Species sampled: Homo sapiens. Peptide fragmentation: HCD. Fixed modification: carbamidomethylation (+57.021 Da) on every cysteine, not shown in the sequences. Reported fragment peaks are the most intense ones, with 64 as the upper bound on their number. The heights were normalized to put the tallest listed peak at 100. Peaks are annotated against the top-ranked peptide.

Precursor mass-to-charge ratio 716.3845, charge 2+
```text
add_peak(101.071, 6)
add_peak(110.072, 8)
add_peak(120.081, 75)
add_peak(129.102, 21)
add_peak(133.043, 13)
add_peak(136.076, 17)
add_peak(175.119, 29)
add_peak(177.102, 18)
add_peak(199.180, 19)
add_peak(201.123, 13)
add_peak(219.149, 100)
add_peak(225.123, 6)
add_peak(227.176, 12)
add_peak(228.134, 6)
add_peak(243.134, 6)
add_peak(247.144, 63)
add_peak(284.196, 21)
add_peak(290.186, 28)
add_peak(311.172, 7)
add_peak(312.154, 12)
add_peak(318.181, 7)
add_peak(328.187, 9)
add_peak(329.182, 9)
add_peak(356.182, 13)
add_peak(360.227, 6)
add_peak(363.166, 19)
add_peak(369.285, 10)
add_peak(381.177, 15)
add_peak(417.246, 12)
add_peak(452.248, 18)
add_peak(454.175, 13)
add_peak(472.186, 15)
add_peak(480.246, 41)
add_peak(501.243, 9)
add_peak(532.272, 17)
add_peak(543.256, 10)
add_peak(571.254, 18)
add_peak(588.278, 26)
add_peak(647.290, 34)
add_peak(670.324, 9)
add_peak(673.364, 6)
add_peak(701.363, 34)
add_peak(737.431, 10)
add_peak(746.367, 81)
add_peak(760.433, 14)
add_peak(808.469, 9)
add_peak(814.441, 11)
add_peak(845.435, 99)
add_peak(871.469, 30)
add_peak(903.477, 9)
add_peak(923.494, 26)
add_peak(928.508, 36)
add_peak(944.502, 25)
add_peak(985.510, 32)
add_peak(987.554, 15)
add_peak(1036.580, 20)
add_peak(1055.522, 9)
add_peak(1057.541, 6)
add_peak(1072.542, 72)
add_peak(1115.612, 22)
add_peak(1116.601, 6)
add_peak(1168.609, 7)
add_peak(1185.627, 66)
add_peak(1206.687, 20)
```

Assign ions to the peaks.
175.119 = y_1 +R; 501.243 = y_3 +YY; 588.278 = y_4 +S; 701.363 = y_5 +L; 814.441 = y_6 +L; 871.469 = y_7 +G; 985.510 = y_8 +N; 1072.542 = y_9 +S; 1185.627 = y_10 +L; 247.144 = b_2 +FV; 360.227 = b_3 +L; 571.254 = y_4-17; 1055.522 = y_9-17; 1168.609 = y_10-17; 219.149 = a_2; 199.180 = int(LL-28); 201.123 = int(LS); 227.176 = int(LL); 284.196 = int(GLL); 120.081 = imm(F); 136.076 = imm(Y)

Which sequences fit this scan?
FVLSNGLLSYYR (prob. 99%)

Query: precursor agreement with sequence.
The calculated m/z comes out at 716.3852, for an error of -0.9 ppm.

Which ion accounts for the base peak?
The peak at m/z 219.149 belongs to a_2, i.e. the first 2 residues (FV), charge 1+, minus CO.

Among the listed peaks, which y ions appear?
y1, y3, y4, y5, y6, y7, y8, y9 and y10.